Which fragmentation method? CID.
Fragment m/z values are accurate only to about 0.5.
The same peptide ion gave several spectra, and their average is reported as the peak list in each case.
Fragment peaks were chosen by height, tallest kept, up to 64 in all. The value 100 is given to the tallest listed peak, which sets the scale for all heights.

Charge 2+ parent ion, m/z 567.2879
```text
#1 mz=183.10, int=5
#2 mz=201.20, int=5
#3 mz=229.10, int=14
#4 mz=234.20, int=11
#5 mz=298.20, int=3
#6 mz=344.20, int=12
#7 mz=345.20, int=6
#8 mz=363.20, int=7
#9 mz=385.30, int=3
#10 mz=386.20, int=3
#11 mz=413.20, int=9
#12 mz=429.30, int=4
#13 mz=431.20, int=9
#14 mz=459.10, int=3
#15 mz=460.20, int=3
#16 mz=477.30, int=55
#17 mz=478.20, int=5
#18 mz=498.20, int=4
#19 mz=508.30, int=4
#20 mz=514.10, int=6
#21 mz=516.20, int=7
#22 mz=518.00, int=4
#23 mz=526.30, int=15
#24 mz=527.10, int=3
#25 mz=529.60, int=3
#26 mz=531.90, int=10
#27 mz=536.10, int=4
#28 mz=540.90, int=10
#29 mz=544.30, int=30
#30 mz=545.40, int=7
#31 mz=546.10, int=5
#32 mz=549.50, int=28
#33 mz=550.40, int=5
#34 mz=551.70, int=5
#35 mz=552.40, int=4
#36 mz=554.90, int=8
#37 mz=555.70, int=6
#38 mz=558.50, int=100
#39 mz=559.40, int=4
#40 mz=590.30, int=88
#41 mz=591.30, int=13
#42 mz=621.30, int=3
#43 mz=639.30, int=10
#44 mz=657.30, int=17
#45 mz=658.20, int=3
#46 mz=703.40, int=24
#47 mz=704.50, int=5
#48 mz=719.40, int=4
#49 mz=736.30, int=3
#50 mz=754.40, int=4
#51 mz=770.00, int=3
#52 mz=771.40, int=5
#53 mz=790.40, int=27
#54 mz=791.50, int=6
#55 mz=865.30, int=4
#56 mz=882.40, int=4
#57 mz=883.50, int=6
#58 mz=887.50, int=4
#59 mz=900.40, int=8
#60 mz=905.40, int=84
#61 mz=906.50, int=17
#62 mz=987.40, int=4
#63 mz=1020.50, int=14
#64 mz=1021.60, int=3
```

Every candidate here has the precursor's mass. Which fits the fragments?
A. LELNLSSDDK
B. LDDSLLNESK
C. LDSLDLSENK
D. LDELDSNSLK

The answer is B, LDDSLLNESK. The matched b and y ions number 3 for A, 16 for B, 9 for C and 4 for D.

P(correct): 99%
Assignments: y2 at 234.20, y3 at 363.20, y4 at 477.30, y5 at 590.30, y6 at 703.40, y7 at 790.40, y8 at 905.40, y9 at 1020.50, b2 at 229.10, b3 at 344.20, b4 at 431.20, b5 at 544.30, b6 at 657.30, b7 at 771.40, b8 at 900.40, b9 at 987.40, y4-NH3 at 460.20, y8-H2O at 887.50, b4-H2O at 413.20, b5-H2O at 526.30, b6-H2O at 639.30, b7-NH3 at 754.40, b8-H2O at 882.40, b8-NH3 at 883.50, a2 at 201.20, precursor-H2O^2+ at 558.50, y4 isotope at 478.20, b5 isotope at 545.40, y5 isotope at 591.30, b6 isotope at 658.20, y6 isotope at 704.50, y7 isotope at 791.50, y8 isotope at 906.50, y9 isotope at 1021.60